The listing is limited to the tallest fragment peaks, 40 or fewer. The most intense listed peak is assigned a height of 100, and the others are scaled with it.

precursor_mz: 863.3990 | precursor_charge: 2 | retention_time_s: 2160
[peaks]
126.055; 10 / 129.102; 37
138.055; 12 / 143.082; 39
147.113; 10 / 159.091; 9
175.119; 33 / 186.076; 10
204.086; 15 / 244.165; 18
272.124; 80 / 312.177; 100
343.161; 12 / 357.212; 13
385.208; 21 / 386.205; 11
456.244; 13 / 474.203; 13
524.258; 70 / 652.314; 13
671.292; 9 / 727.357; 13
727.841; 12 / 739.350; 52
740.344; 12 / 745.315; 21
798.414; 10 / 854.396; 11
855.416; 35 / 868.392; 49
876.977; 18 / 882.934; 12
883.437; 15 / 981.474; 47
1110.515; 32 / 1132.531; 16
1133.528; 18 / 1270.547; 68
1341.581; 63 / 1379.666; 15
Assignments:
mz,ion
143.082,b(2)+
175.119,y(1)+
272.124,b(3)+
312.177,y(2)+
357.212,a(4)+
385.208,b(4)+
456.244,b(5)+
474.203,internal EIAC(cam)
524.258,y(4)+
652.314,y(5)+
671.292,y(11)++
727.841,y(12)++
739.350,y(6)+
745.315,b(7)+
854.396,precursor-H2O++
868.392,y(7)+
981.474,y(8)+
1110.515,y(9)+
1270.547,y(10)+
1341.581,y(11)+
Best hit: AAEIAC(cam)EIESQPDHR
Posterior probability: 0.99
Elemental formula: C70H112N22O27S
Theoretical neutral mass: 1724.7788 Da
Precursor error: +2.7 ppm
Matched intensity: 71%
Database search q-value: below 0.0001
Observed mass: 1724.783 Da

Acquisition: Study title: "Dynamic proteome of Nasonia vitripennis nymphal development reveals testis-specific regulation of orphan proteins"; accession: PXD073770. Sample: Nasonia vitripennis. Digestion of the proteins employed trypsin. The data come from Q Exactive HF.